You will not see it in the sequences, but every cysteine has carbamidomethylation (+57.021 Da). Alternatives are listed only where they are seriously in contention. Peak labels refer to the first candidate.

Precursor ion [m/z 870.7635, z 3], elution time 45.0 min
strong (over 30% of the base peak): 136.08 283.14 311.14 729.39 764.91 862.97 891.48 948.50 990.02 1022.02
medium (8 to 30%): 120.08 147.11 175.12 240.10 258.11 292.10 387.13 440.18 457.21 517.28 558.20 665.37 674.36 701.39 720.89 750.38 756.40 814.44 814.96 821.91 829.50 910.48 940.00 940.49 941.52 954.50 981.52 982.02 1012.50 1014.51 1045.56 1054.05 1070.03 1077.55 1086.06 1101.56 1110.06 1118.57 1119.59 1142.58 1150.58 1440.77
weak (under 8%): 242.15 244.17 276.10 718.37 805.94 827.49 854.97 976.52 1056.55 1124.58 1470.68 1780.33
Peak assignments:
175.12  y1 +R
829.50  y8
665.37  y12^2
729.39  y14^2 +GA
764.91  y15^2 +A
814.44  y16^2 +V
862.97  y17^2 +P
891.48  y18^2 +G
948.50  y19^2 +N
1022.02  y20^2 +M[Oxidation]
1086.06  y21^2 +Q
1150.58  y22^2 +E
311.14  b2 +FY
440.18  b3 +E
1440.77  y14-17
720.89  y14-17^2
756.40  y15-17^2
805.94  y16-17^2
940.00  y19-17^2
990.02  y20-64^2
1054.05  y21-64^2
1077.55  y21-17^2
1118.57  y22-64^2
283.14  a2
240.10  int. EQ-18
258.11  int. EQ
276.10  int. QM[Oxidation]
120.08  imm. F
136.08  imm. Y
Peptide: FYEQM[Oxidation]NGPVAGASRQENGASVILR, probability 99%
Modified residues: oxidation on M5; Elemental formula: C111H176N34O37S; Error: +1.2 ppm; Share of listed intensity explained: 71%; Neutral mass: 2609.269 Da; Order not shown by the fragments: F1-Y2, G11-A12, S13-E16, N17-L23

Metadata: Species of origin: Homo sapiens. The digestion used trypsin. Fragment ions were generated by HCD.